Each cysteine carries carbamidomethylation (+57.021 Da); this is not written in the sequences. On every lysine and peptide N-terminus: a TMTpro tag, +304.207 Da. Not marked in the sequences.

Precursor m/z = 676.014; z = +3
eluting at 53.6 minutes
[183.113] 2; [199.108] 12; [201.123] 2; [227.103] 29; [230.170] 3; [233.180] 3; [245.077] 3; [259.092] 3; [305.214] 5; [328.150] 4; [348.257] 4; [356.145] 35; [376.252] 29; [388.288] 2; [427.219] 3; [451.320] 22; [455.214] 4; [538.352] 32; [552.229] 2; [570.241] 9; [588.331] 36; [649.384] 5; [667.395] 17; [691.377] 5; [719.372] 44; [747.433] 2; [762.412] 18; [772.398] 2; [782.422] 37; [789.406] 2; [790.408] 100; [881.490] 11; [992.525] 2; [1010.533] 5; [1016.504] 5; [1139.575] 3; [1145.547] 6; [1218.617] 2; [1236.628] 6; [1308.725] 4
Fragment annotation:
| m/z | ion |
|---|---|
| 199.108 | internal PE-CO |
| 227.103 | internal PE |
| 245.077 | internal DE |
| 259.092 | internal EE |
| 305.214 | tag ion |
| 348.257 | a1 |
| 356.145 | internal PEE |
| 376.252 | b1 |
| 451.320 | y1 |
| 455.214 | internal PEEV |
| 538.352 | y2 |
| 570.241 | internal PEEVD |
| 588.331 | b3 |
| 649.384 | y3-H2O |
| 667.395 | y3 |
| 691.377 | a4 |
| 719.372 | b4 |
| 762.412 | a5 |
| 772.398 | b5-H2O |
| 782.422 | y4 |
| 790.408 | b5 |
| 881.490 | y5 |
| 992.525 | y6-H2O |
| 1010.533 | y6 |
| 1016.504 | b7 |
| 1139.575 | y7 |
| 1145.547 | b8 |
| 1218.617 | y8-H2O |
| 1236.628 | y8 |
Sequences that fit: {"APDMAPEEVDESK": "high"}
Intensity explained: 95%; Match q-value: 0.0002; Order not fixed by the main ion series: P2-D3

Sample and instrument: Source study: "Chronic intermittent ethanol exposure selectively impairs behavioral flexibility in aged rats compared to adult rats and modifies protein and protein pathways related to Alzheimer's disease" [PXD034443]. Sample: Rattus norvegicus. Sample conditions: material: hippocampus; time: aged (70 weeks old at start); tmt mix: ethanol gavage and water gavage rats; fraction: 9. The proteins underwent trypsin digestion. Instrument = Q Exactive HF.